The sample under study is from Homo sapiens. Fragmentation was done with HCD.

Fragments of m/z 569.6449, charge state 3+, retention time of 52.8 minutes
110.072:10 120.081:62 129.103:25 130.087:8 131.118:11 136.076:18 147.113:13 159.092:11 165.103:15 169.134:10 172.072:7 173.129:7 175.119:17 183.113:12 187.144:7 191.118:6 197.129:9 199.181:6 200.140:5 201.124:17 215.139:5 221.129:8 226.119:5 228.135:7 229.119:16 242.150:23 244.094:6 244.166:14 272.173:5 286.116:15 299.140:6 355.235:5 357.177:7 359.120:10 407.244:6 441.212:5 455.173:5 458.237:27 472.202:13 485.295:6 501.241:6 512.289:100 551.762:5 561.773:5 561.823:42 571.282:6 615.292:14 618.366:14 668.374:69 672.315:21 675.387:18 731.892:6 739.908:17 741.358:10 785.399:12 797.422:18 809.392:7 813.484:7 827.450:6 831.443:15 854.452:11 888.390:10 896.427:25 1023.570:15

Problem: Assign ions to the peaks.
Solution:
175.119 → y1 +R
272.173 → y2 +P
485.295 → y4 +GR
827.450 → y8
1023.570 → y10 +PV
512.289 → y10²⁺
561.823 → y11²⁺ +V
618.366 → y12²⁺ +L
675.387 → y13²⁺ +N
739.908 → y14²⁺ +E
797.422 → y15²⁺ +D
229.119 → b2 +LD
472.202 → b4 +EN
455.173 → b4-NH3
201.124 → a2
242.150 → VAA internal
357.177 → ENL internal
359.120 → DEN internal

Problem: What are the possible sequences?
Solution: LDENLVPVAAAEGRPR
Assignment confidence: almost certain

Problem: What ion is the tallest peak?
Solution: That peak, m/z 512.289, is y10²⁺: the last 10 residues (PVAAAEGRPR), charge 2+.

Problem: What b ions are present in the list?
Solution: b2 and b4.

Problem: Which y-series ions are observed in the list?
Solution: y1, y2, y4, y8, y10, y11, y12, y13, y14 and y15.

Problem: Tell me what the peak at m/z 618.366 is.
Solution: The m/z 618.366 peak is y12²⁺, meaning the last 12 residues (LVPVAAAEGRPR), charge 2+.